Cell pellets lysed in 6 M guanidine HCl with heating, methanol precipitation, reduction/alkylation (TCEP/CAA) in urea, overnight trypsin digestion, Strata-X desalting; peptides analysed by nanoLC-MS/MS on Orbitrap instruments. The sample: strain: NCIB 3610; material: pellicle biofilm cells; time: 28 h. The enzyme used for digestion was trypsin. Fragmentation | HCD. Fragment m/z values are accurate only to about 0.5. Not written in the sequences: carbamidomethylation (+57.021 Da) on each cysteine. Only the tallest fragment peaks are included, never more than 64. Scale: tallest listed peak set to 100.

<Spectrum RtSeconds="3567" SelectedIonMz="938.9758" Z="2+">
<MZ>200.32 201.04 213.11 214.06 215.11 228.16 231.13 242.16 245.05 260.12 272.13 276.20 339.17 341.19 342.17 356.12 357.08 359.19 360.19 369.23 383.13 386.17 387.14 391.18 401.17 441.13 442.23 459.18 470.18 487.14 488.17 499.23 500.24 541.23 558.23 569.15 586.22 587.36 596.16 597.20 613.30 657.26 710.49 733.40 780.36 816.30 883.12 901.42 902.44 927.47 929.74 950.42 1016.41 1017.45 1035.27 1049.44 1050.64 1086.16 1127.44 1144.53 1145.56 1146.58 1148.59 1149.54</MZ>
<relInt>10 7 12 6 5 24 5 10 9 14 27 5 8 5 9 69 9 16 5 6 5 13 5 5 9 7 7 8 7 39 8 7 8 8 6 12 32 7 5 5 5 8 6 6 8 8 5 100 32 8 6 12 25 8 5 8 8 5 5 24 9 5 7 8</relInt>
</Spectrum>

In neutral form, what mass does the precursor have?
Result 1875.937 Da; calc: (m/z − 1.00728) × 2.

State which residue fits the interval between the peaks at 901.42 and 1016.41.
The gap comes to 114.99. The residue that fits is aspartate (D), residue mass 115.03.

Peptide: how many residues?
Residues: 16.

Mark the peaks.
272.13: y2 +PR
386.17: y3 +N
499.23: y4 +L
657.26: y6 +AS
901.42: y8 +PF
1016.41: y9 +D
1144.53: y10 +Q
228.16: b2 +NI
356.12: b3 +Q
487.14: b4 +M
733.40: b6 +VF
1127.44: y10-NH3
816.30: y14-H2O²⁺
339.17: b3-NH3
470.18: b4-NH3
459.18: a4
558.23: a5
569.15: b5-NH3 or y5-NH3
586.22: y5 or b5
357.08: b3 M+1
387.14: y3 M+1
488.17: b4 M+1
902.44: y8 M+1
1017.45: y9 M+1
1145.56: y10 M+1

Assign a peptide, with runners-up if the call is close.
NIQMVFQDPFASLNPR, secure, 99%

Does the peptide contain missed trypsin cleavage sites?
None were missed.

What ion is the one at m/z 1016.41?
You are looking at y9 at m/z 1016.41, which corresponds to the last 9 residues (DPFASLNPR), charge 1+.

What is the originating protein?
Oligopeptide transport ATP-binding protein AppF (appF, P42065), residues 99 to 114.

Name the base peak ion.
m/z 901.42 represents y8, namely the last 8 residues (PFASLNPR), charge 1+.